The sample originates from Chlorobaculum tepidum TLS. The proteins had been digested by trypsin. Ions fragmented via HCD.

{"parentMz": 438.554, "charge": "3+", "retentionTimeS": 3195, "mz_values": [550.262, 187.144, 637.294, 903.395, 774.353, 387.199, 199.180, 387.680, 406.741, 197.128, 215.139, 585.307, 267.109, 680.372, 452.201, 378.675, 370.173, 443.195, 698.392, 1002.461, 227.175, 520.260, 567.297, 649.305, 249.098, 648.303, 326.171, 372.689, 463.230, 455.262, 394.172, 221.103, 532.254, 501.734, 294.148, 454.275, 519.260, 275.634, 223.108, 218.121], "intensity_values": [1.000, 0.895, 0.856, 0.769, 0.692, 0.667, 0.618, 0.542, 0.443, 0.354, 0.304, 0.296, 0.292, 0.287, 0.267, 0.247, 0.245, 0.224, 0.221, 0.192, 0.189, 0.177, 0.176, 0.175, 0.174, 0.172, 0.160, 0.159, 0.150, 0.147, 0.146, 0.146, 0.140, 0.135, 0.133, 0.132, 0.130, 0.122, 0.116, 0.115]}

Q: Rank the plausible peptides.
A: LTPVEHSYPDR
Confidence: 99%
Could also be: none close

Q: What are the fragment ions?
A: 387.199 [y3+] | 550.262 [y4+] | 275.634 [y4++] | 637.294 [y5+] | 774.353 [y6+] | 387.680 [y6++] | 903.395 [y7+] | 452.201 [y7++] | 1002.461 [y8+] | 501.734 [y8++] | 215.139 [b2+] | 370.173 [y3-NH3+] | 532.254 [y4-H2O+] | 378.675 [y6-H2O++] | 443.195 [y7-H2O++] | 197.128 [b2-H2O+] | 187.144 [a2+] | 249.098 [internal EH-H2O] | 267.109 [internal EH] | 326.171 [internal PVE] | 463.230 [internal PVEH]

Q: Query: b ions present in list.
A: b2.

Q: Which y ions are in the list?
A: y3, y4, y5, y6, y7 and y8.

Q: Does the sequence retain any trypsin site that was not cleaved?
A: None were missed.

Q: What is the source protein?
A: 8-oxo-dGTP diphosphatase (CT0687, Q8KEK1), residues 67 to 77.